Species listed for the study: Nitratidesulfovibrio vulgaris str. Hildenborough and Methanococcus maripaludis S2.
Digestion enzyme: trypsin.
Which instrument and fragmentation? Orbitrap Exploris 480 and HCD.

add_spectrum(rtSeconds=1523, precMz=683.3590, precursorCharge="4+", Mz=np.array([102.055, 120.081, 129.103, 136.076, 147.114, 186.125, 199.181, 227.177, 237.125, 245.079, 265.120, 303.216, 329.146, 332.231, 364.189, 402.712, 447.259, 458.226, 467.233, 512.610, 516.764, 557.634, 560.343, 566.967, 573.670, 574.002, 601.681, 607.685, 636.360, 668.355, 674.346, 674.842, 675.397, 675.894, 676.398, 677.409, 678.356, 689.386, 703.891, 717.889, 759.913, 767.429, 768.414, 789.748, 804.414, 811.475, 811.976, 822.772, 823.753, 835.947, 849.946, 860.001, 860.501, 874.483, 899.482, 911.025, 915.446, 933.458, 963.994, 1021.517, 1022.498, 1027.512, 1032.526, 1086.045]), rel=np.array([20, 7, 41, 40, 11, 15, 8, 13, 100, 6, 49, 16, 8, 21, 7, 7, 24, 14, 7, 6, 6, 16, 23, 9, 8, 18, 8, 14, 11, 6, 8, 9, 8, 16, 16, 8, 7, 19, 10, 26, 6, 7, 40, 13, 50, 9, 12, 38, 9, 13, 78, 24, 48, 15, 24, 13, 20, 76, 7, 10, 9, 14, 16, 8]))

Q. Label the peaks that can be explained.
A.
* 237.125 = a2
* 849.946 = b14++
* 933.458 = y8
* 804.414 = y7
* 265.120 = b2
* 129.103 = y1-H2O
* 136.076 = immonium Y
* 768.414 = b13++
* 822.772 = y21+++
* 447.259 = y4
* 899.482 = b15++
* 560.343 = y5
* 332.231 = y3
* 102.055 = immonium E
* 915.446 = y8-H2O
* 689.386 = y6
* 1032.526 = y9
* 186.125 = internal GK
* 1027.512 = y17++
* 458.226 = y8-H2O++
* 789.748 = y20+++
* 147.114 = y1
* 1021.517 = b17++
* 566.967 = b14+++
* 677.409 = b6
* 1086.045 = b18++
* 963.994 = b16++
* 467.233 = y8++
* 120.081 = immonium F
* 364.189 = b3
* 402.712 = y7++
* 512.610 = b13+++
* 245.079 = internal ED
* 516.764 = y9++

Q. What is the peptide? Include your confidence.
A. {"TYVGKKPEKLEFDYVEDEIDGKK": "confident, 99%"}

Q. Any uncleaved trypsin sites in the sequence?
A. 3, on the C-terminal side of K5, K9 and K22.